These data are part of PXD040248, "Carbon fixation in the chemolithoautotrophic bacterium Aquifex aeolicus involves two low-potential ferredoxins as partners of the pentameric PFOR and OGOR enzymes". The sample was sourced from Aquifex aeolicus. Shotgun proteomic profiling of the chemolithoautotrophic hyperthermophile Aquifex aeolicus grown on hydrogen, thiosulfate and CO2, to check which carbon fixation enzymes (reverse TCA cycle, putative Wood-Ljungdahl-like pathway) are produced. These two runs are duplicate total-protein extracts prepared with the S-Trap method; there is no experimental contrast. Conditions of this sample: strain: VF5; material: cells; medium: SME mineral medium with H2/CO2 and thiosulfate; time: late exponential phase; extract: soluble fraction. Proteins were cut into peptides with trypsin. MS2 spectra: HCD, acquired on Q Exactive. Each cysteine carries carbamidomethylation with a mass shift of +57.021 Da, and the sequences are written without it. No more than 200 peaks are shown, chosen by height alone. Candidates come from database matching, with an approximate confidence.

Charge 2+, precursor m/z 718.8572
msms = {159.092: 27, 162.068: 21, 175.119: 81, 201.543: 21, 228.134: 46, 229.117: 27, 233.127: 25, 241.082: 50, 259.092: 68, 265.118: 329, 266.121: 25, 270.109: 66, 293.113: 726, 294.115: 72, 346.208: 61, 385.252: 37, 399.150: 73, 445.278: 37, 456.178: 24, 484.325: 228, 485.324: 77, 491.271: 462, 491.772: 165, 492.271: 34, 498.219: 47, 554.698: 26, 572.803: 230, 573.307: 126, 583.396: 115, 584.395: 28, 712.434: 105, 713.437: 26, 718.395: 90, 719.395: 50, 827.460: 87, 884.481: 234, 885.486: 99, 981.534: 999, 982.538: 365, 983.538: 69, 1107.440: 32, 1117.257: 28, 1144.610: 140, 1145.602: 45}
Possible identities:
1) YEYPGDEVPVIR (very high)
Monoisotopic mass: 1435.6983 Da
Precursor mass error: +1.0 ppm
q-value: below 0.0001
Order not fixed by the main ion series: Y1-E2, P9-I11
Peak labels: 981.534 y_9, 293.113 b_2, 491.271 y_9++, 982.538 y_9 isotope, 265.118 a_2, 884.481 y_8, 572.803 y_10++, 484.325 y_4, 491.772 y_9++ isotope, 1144.610 y_10, 573.307 y_10++ isotope, 583.396 y_5, 712.434 y_6, 885.486 y_8 isotope, 827.460 y_7, 175.119 y_1, 485.324 y_4 isotope, 399.150 int(PGDE), 294.115 b_2 isotope, 983.538 y_9 2nd isotope, 270.109 int(PGD), 498.219 int(PGDEV), 492.271 y_9++ 2nd isotope, 584.395 y_5 isotope, 229.117 int(EV), 713.437 y_6 isotope, 266.121 a_2 isotope, 456.178 b_3